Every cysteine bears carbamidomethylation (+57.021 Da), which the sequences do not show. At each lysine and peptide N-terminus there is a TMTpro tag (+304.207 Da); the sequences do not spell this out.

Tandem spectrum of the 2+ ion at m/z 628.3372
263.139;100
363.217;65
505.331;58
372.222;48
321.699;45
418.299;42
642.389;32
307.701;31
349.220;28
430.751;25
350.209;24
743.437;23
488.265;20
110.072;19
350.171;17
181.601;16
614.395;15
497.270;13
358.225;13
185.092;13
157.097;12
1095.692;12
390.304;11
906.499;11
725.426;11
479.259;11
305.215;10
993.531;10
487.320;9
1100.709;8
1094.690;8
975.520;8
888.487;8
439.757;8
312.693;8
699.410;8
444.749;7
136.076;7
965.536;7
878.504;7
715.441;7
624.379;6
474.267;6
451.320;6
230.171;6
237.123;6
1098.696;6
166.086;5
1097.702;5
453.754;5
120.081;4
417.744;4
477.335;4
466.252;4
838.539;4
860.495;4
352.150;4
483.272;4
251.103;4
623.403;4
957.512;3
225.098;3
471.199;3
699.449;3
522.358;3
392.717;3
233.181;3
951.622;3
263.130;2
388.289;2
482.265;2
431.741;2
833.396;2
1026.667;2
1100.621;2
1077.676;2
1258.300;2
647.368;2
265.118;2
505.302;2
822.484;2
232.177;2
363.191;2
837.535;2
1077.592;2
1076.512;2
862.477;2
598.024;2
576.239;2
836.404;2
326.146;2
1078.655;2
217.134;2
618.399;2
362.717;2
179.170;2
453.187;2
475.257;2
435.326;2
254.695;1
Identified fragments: 166.086 y1; 263.139 y2; 350.171 y3; 418.299 b1; 505.331 b2; 642.389 b3; 743.437 b4; 372.222 b4^2+; 906.499 b5; 453.754 b5^2+; 993.531 b6; 497.270 b6^2+; 487.320 b2-H2O; 624.379 b3-H2O; 725.426 b4-H2O; 363.217 b4-H2O^2+; 888.487 b5-H2O; 444.749 b5-H2O^2+; 975.520 b6-H2O; 488.265 b6-H2O^2+; 390.304 a1; 477.335 a2; 614.395 a3; 715.441 a4; 878.504 a5; 965.536 a6; 157.097 int(SP-CO); 185.092 int(SP); 225.098 int(SH); 237.123 int(TY-CO); 251.103 int(YS); 265.118 int(TY); 326.146 int(SHT); 352.150 int(TYS); 110.072 imm H; 120.081 imm F; 136.076 imm Y; 305.215 whole tag
Proposed peptide: LSHTYSPF [very strong]
Calculated mass: 1254.6569 Da
Mass error: +2.3 ppm
Intensity explained: 63%
Bond coverage: 7 of 7
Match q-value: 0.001
Order not shown by the fragments: none

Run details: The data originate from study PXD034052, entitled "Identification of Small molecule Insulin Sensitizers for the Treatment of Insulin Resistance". Sample origin: Mus musculus. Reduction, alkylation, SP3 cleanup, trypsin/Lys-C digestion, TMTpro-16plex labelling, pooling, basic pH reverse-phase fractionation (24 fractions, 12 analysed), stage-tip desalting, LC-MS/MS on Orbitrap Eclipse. The digestion used trypsin. Instrument: Orbitrap Eclipse (fragmentation by HCD).